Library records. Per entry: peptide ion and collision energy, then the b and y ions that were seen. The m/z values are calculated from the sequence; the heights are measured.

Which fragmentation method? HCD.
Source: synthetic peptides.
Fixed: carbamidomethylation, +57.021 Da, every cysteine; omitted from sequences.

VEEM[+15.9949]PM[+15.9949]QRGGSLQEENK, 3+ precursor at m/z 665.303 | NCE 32
147.1128 30 y1
229.1183 370 b2
261.1557 110 y2
358.1609 140 b3
390.1983 30 y3
505.1963 60 b4
519.2409 40 y4
559.2834 40 y10++
623.3127 50 y11++
647.2995 40 y5
696.8304 40 y12++
745.3568 999 y13++
760.3835 10 y6
818.8745 210 y14++
883.3958 480 y15++
947.9171 230 y16++
961.4585 20 y9

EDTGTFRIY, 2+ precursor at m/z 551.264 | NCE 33
182.0812 430 y1
245.0768 270 b2
295.1652 110 y2
346.1245 30 b3
350.1949 20 y5++
451.2664 350 y3
598.3348 869 y4
699.3824 579 y5
756.4039 999 y6
807.3632 90 b7
857.4516 699 y7
920.4472 60 b8
972.4785 140 y8

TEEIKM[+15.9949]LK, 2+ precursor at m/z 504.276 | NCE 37
147.1128 270 y1
231.0975 999 b2
260.1969 120 y2
324.7093 80 y5++
360.1401 340 b3
389.2306 160 y6++
407.2323 410 y3
453.7519 90 y7++
473.2242 70 b4
535.3272 380 y4
601.3192 20 b5
648.4113 290 y5
748.3546 30 b6
777.4539 370 y6
906.4965 60 y7

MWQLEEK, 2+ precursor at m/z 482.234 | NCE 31
147.1128 280 y1
276.1554 360 y2
318.1271 340 b2
405.1980 230 y3
416.7136 60 y6++
446.1856 100 b3
518.2820 470 y4
646.3406 809 y5
817.3549 20 b6
832.4199 999 y6